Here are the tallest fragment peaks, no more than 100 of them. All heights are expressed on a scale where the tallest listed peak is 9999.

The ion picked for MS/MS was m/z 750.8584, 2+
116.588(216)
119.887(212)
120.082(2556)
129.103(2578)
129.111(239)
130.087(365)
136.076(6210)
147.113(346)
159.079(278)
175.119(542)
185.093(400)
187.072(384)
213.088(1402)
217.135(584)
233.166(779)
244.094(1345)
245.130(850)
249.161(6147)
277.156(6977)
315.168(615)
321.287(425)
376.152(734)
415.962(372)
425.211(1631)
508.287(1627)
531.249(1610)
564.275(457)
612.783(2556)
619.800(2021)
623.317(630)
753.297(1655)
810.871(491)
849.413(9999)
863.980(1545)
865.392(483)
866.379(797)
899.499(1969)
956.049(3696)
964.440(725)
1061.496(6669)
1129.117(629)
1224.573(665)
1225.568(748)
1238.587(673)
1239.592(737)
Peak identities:
175.12,y(1) +R
508.29,y(4) +VFS
623.32,y(5) +D
849.41,y(7) +PE
425.21,y(7)++
964.44,y(8) +D
1061.50,y(9) +P
531.25,y(9)++
612.78,y(10)++ +Y
277.16,b(2) +YL
249.16,a(2)
185.09,int. PD-CO
213.09,int. PD
376.15,int. YPD
120.08,Imm-F
136.08,Imm-Y
Leading candidate: YLYPDPEDVFSR - almost certain
Modifications: none
Error: +6.0 ppm
Explained intensity: 66%
Cleavages seen: 7 of 11
Source protein: Deoxyribonuclease-1-like 2 (DNASE1L2, Q92874)
Protein positions: 116-127
Organism: Homo sapiens
Stretches of unproven order: Y1-L2, P6-E7, V9-S11

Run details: Organism of origin: Homo sapiens. Peptide fragmentation: HCD.